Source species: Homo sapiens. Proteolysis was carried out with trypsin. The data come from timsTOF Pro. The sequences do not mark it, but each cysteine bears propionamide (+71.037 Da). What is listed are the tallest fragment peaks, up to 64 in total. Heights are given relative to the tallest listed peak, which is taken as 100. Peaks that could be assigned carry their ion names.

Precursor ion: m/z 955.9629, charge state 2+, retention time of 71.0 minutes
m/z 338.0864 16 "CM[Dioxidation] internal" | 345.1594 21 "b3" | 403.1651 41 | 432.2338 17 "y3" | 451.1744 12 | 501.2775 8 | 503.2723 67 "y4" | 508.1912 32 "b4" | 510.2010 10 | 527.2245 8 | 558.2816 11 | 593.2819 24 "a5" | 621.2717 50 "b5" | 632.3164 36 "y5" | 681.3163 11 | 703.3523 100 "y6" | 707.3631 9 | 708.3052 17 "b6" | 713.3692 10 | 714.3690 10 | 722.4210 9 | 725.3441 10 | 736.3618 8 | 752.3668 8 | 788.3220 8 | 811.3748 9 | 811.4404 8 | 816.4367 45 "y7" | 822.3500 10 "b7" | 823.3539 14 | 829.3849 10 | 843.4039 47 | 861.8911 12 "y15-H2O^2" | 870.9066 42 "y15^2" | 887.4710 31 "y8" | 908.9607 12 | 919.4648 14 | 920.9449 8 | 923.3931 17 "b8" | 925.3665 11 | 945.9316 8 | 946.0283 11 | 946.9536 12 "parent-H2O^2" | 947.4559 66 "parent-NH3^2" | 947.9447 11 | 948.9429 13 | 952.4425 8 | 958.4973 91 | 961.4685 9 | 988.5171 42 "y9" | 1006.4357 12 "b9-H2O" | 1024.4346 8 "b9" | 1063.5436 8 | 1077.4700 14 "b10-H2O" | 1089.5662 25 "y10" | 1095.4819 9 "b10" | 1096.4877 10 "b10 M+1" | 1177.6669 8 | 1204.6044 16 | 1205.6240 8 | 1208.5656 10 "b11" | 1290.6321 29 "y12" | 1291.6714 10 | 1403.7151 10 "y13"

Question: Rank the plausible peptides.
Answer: AVCM[Dioxidation]LSNTTAIAEAWAR, 90%

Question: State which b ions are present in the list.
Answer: b3, b4, b5, b6, b7, b8, b9, b10 and b11.

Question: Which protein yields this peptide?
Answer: Tubulin alpha-1A chain (TUBA1A, Q71U36), residues 374 to 390; it is shared, with other genes numbering 5.

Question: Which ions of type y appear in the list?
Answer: y3, y4, y5, y6, y7, y8, y9, y10, y12, y13 and y15.

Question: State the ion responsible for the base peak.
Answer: m/z 703.3523: y6, the last 6 residues (AEAWAR), charge 1+.